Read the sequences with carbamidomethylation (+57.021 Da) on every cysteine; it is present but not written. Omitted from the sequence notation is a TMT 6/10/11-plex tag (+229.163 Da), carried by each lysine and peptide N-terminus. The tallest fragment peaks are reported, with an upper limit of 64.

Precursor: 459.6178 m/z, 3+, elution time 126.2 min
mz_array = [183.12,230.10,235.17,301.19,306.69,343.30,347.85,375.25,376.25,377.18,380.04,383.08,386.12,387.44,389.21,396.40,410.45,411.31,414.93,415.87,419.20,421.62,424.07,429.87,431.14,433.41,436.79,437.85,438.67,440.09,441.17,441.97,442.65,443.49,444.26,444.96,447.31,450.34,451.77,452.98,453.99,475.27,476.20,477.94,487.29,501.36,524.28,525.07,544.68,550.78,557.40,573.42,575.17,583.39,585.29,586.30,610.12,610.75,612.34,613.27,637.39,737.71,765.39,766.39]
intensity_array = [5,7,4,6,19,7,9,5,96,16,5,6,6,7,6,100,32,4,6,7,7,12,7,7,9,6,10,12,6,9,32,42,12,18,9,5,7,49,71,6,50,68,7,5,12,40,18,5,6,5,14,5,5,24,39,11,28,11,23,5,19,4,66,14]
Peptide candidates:
1. FFIQHVK (99%)
Modifications: only the fixed ones; Molecular formula: C62[13C]8H107N13[15N]2O13; Theoretical neutral mass: 1375.8382 Da; Precursor mass error: -4.8 ppm; Share of listed intensity explained: 38%; Termini: one end was not made by the enzyme; Order taken from the database: F1-F2
Assigned peaks: 376.25 y1, 475.27 y2, 612.34 y3, 306.69 y3(2+), 524.28 b2, 637.39 b3, 765.39 b4, 451.77 b5(2+), 501.36 b6(2+), 476.20 y2 M+1, 613.27 y3 M+1, 766.39 b4 M+1

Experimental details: Sample organism: Rattus norvegicus. The sample: strain: Han Wistar (RjHan:WI); time: 12 weeks on diet; diet: CDAA and CSAA animals mixed in one TMT plex. Digestion of the proteins employed trypsin. Fragmentation: CID; instrument: Orbitrap Fusion Lumos. Expect fragment mass errors of up to 0.5 m/z.